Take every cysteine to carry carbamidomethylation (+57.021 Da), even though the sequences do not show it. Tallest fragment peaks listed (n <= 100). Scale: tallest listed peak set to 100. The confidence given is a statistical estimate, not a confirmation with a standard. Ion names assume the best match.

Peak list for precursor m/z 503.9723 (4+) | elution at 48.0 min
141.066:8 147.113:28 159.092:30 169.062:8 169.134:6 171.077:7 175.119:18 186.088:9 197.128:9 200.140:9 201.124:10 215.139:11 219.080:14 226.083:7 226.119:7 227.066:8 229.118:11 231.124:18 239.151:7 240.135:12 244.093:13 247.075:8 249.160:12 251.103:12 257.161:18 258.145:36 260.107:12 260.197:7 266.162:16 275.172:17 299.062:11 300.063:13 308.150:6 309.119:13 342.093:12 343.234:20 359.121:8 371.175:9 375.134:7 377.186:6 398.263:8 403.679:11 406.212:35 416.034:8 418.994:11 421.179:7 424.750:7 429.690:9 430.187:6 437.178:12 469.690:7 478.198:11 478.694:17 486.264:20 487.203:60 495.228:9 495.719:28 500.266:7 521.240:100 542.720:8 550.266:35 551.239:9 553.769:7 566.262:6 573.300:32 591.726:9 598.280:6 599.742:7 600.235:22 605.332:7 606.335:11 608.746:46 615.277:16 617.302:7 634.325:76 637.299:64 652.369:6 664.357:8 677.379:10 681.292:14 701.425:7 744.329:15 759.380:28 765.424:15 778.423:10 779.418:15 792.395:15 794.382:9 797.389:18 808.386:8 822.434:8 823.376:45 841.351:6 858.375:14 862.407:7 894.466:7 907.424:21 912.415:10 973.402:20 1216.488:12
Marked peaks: 147.11: y1+ +K; 275.17: y2+ +Q; 406.21: y3+ +M; 521.24: y4+ +D; 634.33: y5+ +L; 797.39: y6+ +Y; 912.42: y7+ +D; 266.16: b2+ +KH; 500.27: b4+ +SF; 308.15: b5++ +D; 744.33: b6+ +E; 858.38: b7+ +N; 429.69: b7++; 973.40: b8+ +D; 487.20: b8++; 551.24: b9++ +Q; 1216.49: b10+ +D; 608.75: b10++; 257.16: y2-H2O+; 258.15: y2-NH3+; 617.30: y5-NH3+; 841.35: b7-NH3+; 421.18: b7-NH3++; 478.20: b8-H2O++; 478.69: b8-NH3++; 542.72: b9-NH3++; 599.74: b10-H2O++; 600.24: b10-NH3++; 201.12: internal-LD-CO; 219.08: internal-DM-CO; 226.08: internal-EN-H2O; 229.12: internal-LD; 244.09: internal-EN; 247.08: internal-DM; 260.11: internal-MQ; 359.12: internal-DEN; 375.13: internal-DMQ
Leading candidate: KHSFDENDQDYLDMQK (confidence 99%)
PTMs: none
Formula: C85H125N23O32S
Calculated mass: 2011.8582 Da
Explained intensity: 47%
Order not shown by the fragments: K1-H2, S3-F4

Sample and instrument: Source organism: Segatella baroniae B14. Conditions of this sample: strain: B14; material: cells; medium: M2-B. Peptides were generated by digestion with trypsin. Fragmentation was carried out by HCD, with Q Exactive HF as the instrument.